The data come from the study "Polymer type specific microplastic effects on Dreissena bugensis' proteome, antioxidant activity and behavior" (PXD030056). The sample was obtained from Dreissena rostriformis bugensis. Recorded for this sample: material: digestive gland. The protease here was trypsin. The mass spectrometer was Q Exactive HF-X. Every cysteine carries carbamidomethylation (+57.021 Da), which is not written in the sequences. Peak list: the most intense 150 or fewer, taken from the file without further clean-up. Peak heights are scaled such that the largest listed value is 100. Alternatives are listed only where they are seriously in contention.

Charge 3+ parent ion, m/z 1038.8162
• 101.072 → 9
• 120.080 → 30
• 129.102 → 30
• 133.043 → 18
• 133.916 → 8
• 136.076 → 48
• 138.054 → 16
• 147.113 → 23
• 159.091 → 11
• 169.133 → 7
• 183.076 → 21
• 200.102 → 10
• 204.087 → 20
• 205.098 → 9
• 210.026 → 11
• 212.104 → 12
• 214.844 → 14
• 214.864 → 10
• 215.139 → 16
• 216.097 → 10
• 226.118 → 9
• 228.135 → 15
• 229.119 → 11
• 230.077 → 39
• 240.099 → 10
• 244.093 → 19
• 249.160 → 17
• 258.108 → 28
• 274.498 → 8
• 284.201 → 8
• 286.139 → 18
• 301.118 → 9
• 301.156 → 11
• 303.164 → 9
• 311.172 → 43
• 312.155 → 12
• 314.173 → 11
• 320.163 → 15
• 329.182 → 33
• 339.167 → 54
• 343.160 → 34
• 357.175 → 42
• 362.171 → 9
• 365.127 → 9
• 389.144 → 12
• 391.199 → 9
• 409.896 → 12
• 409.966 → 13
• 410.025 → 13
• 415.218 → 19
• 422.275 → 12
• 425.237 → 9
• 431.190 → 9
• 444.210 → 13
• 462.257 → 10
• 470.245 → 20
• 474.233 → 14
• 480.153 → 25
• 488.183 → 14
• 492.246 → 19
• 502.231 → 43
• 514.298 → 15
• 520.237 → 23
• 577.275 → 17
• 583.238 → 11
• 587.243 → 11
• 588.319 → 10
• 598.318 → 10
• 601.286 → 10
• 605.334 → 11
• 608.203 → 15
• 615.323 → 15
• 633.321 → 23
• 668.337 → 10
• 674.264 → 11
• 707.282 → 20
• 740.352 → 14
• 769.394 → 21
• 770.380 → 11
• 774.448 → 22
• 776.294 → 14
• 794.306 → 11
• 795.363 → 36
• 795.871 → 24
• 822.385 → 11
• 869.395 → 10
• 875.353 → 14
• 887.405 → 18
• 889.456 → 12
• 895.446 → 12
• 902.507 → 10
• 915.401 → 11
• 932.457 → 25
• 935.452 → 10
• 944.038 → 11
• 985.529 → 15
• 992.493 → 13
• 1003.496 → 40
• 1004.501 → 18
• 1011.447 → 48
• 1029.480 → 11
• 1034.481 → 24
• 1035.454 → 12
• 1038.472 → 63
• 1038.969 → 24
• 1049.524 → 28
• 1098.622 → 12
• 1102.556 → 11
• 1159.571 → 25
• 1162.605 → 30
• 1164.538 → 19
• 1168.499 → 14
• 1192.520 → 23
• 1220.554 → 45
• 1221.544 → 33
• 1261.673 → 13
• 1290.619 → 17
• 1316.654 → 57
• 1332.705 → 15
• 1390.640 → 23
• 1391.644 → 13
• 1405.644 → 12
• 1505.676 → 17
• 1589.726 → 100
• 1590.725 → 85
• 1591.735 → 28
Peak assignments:
- 120.08: Imm-F
- 129.10: y(1)-H2O
- 133.04: Imm-C(cam)
- 136.08: Imm-Y
- 147.11: y(1)
- 183.08: b(2)-H2O
- 228.14: int AGV
- 240.10: b(3)-H2O
- 258.11: b(3)
- 329.18: a(4)
- 339.17: b(4)-H2O
- 357.18: b(4)
- 365.13: int CGF
- 391.20: int DKF
- 422.28: y(3)
- 480.15: int CGFD
- 488.18: int PSDMG
- 492.25: a(5)
- 502.23: b(5)-H2O
- 520.24: b(5)
- 633.32: b(6)
- 668.34: y(5)
- 769.39: y(6)
- 795.36: y(14)++
- 795.87: y(14)++ M+1
- 932.46: y(7)
- 1003.50: y(8)
- 1004.50: y(8) M+1
- 1102.56: y(9)
- 1159.57: y(10)
- 1290.62: y(11)
- 1405.64: y(12)
- 1589.73: y(14)
- 1590.73: y(14) M+1
- 1591.74: y(14) M+2
Call: EAGVYIVGACGFDSVPSDMGVAYTMDKFK
Match probability: 99%
Calculated mass: 3113.4184 Da
Precursor mass error: +2.7 ppm
Explained intensity: 40%
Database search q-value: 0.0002
Protein match: Saccharopine dehydrogenase NADP binding domain-containing protein (DPMN_088343, A0A9D4KTX7)
Location: 136-164
Observed mass: 3113.427 Da
Stretches of unproven order: E1-G3, V7-V15, P16-S17, M25-D26, K27-F28